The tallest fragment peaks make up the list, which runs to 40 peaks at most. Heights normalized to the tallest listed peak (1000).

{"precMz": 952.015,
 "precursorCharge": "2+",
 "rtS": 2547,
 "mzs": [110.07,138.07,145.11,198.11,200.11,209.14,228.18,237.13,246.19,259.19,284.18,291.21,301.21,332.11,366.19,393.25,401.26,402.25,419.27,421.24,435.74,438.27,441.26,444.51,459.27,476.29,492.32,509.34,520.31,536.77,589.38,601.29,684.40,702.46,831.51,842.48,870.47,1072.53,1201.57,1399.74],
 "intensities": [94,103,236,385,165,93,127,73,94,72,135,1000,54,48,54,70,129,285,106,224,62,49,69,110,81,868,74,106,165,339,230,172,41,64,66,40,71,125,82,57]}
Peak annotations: {"110.07": "imm. H", "145.11": "cleaved tag", "209.14": "int HV-CO", "237.13": "int HV", "291.21": "y(1)+", "301.21": "b(1)+", "332.11": "int ESD", "401.26": "y(2)-H2O+", "402.25": "y(2)-NH3+", "419.27": "y(2)+", "421.24": "b(2)-NH3+", "438.27": "b(2)+", "459.27": "y(3)-NH3+", "476.29": "y(3)+", "509.34": "a(3)+", "520.31": "b(3)-NH3+", "536.77": "b(8)++", "589.38": "y(4)+", "601.29": "b(9)++", "684.40": "b(4)+", "702.46": "y(5)+", "831.51": "y(6)+", "842.48": "a(6)+", "870.47": "b(6)+", "1072.53": "b(8)+", "1201.57": "b(9)+"}
Interpretation: [iTRAQ4plex]-RHVFGESDELIGQK[iTRAQ4plex], probability 99%
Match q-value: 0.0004
Taxon: Homo sapiens
Observed mass: 1902.015 Da

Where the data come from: The sample material stems from Homo sapiens. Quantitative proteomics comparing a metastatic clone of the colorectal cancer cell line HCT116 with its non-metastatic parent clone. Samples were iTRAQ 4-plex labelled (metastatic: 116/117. Sample conditions: strain: HCT116; material: cells; health: colorectal cancer; itraq mix: metastatic clone (116, 117) vs non-metastatic parent clone (114, 115). Proteins were cut into peptides with trypsin. The data come from LTQ Orbitrap Velos.